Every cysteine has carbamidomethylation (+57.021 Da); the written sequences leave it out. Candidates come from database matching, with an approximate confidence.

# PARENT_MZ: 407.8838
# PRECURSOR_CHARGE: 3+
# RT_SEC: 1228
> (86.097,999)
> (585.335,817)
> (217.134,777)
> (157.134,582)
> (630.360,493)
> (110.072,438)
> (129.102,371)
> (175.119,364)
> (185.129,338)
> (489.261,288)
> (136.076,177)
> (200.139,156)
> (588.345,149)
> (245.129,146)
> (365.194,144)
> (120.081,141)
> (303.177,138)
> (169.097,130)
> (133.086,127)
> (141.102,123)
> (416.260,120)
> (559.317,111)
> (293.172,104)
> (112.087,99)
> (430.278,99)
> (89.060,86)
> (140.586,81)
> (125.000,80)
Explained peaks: 175.119 y1, 585.335 y5, 293.172 y5 2+, 489.261 y9 2+, 245.129 b2, 217.134 a2, 141.102 internal PA-CO, 157.134 internal AL-CO, 169.097 internal PA, 185.129 internal AL, 86.097 Imm-L/I, 110.072 Imm-H, 112.087 Imm-R-NH3, 120.081 Imm-F
Interpretation: PFPASHPALER
Reliability: high, 90%
Competing matches: -
Modified residues: none; Molecular formula: C56H84N16O15; Share of listed intensity explained: 70%; Cleavages seen: 3 of 10; Protein: DEAD-box RNA helicase-like protein (CCNA_01546, A0A0H3C896); Position in protein: 2-12; Taxon: Caulobacter vibrioides; Measured neutral mass: 1220.630 Da

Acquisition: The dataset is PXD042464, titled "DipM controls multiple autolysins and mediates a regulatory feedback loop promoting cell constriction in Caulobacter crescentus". Taxon: Caulobacter vibrioides. Recorded for this sample: strain: NA1000 derivative; material: cells; extract: anti-FLAG co-immunoprecipitation after formaldehyde crosslinking. Digest: trypsin. Peptides were fragmented with HCD and the spectra were recorded on Q Exactive Plus.